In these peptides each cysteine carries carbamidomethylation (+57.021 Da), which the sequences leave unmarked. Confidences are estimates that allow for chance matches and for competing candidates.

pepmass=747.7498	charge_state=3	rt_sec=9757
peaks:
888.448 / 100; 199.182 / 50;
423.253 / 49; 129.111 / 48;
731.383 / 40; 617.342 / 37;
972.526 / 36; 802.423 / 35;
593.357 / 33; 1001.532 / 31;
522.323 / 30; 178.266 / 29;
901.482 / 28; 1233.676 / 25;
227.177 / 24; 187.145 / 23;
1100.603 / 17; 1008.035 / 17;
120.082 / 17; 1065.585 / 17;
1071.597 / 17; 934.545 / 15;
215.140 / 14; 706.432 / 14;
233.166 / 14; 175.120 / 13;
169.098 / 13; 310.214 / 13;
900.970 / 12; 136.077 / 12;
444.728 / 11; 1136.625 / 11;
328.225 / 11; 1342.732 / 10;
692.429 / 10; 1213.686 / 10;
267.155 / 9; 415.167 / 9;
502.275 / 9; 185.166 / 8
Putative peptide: LITIEDTLELVIPHENHVR
ID confidence: 99%
PTMs: none | Explained intensity: 35% | Bonds covered: 9 of 18 | Organism: Rhizobium etli | Neutral mass: 2240.228 Da
Marked peaks: y1 (175.120), y7 (888.448), y7++ (444.728), y8 (1001.532), y9 (1100.603), y10 (1213.686), y11 (1342.732), y15++ (900.970), y17++ (1008.035), b2 (227.177), b3 (328.225), b3-H2O (310.214), a2 (199.182)

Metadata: Material from Rhizobium etli CFN 42 was analysed. The sample: strain: CFN42; material: bacteroids from root nodules; setting: symbiosis with Phaseolus vulgaris; time: 18 days post-inoculation. Protein digestion was performed with trypsin. The peptide ions were fragmented by HCD; the mass spectrometer was LTQ.